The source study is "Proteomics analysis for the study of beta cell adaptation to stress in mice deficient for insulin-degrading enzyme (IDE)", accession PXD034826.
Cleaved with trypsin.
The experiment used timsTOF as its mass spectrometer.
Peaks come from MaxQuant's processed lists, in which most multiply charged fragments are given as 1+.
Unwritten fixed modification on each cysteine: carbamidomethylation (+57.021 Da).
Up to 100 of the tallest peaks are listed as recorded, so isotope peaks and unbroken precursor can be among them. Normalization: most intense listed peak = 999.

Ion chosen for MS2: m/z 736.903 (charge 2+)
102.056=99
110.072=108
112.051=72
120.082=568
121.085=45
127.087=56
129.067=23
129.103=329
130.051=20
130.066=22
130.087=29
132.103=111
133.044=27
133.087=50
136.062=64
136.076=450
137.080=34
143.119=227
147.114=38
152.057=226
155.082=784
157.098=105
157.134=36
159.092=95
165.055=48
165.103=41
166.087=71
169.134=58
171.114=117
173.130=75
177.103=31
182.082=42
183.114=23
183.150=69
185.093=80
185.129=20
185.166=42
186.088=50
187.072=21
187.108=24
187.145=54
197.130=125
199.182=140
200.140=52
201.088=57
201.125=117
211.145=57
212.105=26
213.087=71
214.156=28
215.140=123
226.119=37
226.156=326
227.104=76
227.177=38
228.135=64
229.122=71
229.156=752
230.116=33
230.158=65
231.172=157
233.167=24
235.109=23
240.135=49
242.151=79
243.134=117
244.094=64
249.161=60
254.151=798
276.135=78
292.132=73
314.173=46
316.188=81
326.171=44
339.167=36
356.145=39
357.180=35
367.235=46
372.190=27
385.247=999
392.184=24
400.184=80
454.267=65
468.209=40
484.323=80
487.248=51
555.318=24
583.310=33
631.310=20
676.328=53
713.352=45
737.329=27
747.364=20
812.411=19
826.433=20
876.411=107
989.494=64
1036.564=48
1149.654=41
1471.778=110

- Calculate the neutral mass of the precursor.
  M = (m/z − 1.00728) × 2 = 1471.791 Da.

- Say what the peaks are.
  102.056 [E immonium]; 132.103 [y1]; 136.076 [Y immonium]; 137.080 [Y immonium isotope]; 231.172 [y2]; 249.161 [a2]; 367.235 [y4-H2O]; 385.247 [y4]; 392.184 [b3]; 484.323 [y5]; 676.328 [b6]; 747.364 [b7]; 876.411 [b8]; 989.494 [b9]

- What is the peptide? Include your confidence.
  YIDQGVAELVPGVL
Match confidence: 0.99

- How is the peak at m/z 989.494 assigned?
  The ion observed at m/z 989.494 is b9. It represents the first 9 residues (YIDQGVAEL), charge 1+.

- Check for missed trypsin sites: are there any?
  No, none.

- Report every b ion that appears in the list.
  b3, b6, b7, b8 and b9.

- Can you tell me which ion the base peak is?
  For m/z 385.247, the assignment is y4: the last 4 residues (PGVL), charge 1+.